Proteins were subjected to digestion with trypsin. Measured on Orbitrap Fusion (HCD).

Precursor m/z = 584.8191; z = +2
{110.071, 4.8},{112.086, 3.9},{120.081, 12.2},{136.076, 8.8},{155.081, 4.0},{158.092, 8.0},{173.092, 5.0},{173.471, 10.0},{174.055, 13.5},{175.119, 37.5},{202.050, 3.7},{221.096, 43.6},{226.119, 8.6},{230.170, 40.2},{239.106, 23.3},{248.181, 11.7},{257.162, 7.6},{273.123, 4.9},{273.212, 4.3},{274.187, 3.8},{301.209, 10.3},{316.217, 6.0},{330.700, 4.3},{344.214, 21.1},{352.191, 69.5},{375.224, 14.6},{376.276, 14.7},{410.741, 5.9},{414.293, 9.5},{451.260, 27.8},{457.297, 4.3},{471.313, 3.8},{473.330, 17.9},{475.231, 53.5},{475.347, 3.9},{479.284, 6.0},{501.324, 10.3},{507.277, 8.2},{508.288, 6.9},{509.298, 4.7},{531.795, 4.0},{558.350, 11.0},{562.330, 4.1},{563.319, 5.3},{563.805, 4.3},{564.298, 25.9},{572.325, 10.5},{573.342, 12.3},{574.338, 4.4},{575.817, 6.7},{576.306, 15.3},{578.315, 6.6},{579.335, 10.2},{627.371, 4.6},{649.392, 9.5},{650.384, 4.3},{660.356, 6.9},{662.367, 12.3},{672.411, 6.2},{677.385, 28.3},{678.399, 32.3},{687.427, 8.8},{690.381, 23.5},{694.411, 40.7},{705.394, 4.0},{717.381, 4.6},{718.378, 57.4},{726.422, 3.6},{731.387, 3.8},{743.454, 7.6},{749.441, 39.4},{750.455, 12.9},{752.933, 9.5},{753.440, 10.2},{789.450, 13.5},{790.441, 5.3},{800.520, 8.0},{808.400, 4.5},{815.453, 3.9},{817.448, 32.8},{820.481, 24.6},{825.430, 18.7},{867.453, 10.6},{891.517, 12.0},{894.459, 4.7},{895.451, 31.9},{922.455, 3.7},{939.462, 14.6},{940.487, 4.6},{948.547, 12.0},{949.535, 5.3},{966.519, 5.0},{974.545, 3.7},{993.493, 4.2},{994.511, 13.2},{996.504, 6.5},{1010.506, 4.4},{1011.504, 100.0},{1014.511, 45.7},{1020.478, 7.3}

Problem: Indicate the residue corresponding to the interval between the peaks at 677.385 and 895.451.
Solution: Peak-to-peak difference 218.066; matches tryptophan (W) with dioxidation, residue mass 218.069.

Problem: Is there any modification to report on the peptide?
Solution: Yes, modified as follows: a TMT 6/10/11-plex tag on the N-terminus and dioxidation on W5.

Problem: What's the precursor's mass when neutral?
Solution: Result 1167.624 Da; calc: (m/z − 1.00728) × 2.

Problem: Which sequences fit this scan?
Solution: [+229.1629]-NYGIW[+31.9898]VR - highly likely

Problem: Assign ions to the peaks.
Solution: 112.086 imm. R-NH3, 136.076 imm. Y, 158.092 y1-NH3, 175.119 y1, 230.170 tag ion, 257.162 y2-NH3, 274.187 y2, 316.217 a1, 344.214 b1, 475.231 y3-NH3, 479.284 a2, 507.277 b2, 564.298 b3, 575.817 precursor-H2O++, 576.306 precursor-NH3++, 649.392 a4, 660.356 b4-NH3, 662.367 y5, 677.385 b4, 808.400 y6-NH3, 825.430 y6, 867.453 a5, 895.451 b5, 966.519 a6, 994.511 b6

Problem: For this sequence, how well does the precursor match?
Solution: Computed m/z 584.8193, giving -0.3 ppm error.